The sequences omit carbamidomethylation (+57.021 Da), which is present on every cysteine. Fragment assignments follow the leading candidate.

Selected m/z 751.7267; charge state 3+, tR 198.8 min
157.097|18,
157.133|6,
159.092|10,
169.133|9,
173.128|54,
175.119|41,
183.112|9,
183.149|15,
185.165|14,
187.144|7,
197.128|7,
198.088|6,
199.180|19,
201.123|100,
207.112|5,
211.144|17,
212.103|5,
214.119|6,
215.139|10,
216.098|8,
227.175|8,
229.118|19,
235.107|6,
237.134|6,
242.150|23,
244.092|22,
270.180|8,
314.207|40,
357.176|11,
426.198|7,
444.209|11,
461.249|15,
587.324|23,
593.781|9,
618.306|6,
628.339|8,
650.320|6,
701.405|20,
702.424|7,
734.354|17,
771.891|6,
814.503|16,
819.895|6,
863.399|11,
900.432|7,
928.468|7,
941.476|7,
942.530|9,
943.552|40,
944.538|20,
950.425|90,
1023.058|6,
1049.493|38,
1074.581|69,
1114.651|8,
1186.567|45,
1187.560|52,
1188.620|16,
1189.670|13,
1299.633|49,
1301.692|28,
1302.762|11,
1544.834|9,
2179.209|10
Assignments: 157.097 [b2], 159.092 [imm. W], 175.119 [y1], 270.180 [b3], 357.176 [NEI internal], 444.209 [TVNE internal], 461.249 [y4], 593.781 [y10(2+)], 650.320 [y11(2+)], 734.354 [y6], 819.895 [y14-NH3(2+)], 863.399 [y7], 928.468 [y16(2+)], 950.425 [y8], 1049.493 [y9], 1186.567 [y10], 1187.560 [y10 M+1], 1299.633 [y11]
ID: GVLQTVNEILHVSESWASQR, 0.99
Mods: none | Matched intensity: 37% | Bond coverage: 11 of 19 | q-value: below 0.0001 | Observed mass: 2252.158 Da

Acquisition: Biological source: Schistosoma mansoni. Sample details: material: male posterior third (back end); time: adult, 45 days after mouse infection; sex: male. Proteolytic enzyme: trypsin.